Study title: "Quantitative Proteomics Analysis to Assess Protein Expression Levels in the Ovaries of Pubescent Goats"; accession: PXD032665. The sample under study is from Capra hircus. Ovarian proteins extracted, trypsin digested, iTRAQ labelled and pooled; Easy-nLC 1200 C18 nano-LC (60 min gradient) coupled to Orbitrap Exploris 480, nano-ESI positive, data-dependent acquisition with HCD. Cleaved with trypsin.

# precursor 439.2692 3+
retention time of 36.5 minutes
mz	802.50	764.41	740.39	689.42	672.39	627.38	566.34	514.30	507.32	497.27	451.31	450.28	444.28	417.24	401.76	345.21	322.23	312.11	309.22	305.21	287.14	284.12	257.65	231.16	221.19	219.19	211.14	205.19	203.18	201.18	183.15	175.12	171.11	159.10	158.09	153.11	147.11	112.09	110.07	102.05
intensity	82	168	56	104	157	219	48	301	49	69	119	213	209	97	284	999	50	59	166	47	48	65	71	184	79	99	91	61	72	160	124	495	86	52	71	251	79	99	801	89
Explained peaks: 102.05 is imm. E; 112.09 is imm. R-17; 158.09 is y1-17; 175.12 is y1; 183.15 is LP-28 internal; 211.14 is LP internal; 231.16 is b1^2; 257.65 is y4^2; 287.14 is y2-17; 305.21 is tag ion; 345.21 is b3^2; 401.76 is b4^2; 417.24 is y3; 450.28 is b5^2; 497.27 is y4-17; 514.30 is y4; 627.38 is y5; 672.39 is b3-17; 689.42 is b3; 802.50 is b4
Peptide matches:
#1 [+304.2054]-RLDLPIER - 99%
Elemental formula: C51[13C]7H102N17[15N]O16 | Calculated monoisotopic mass: 1314.7926 Da | Intensity explained: 58% | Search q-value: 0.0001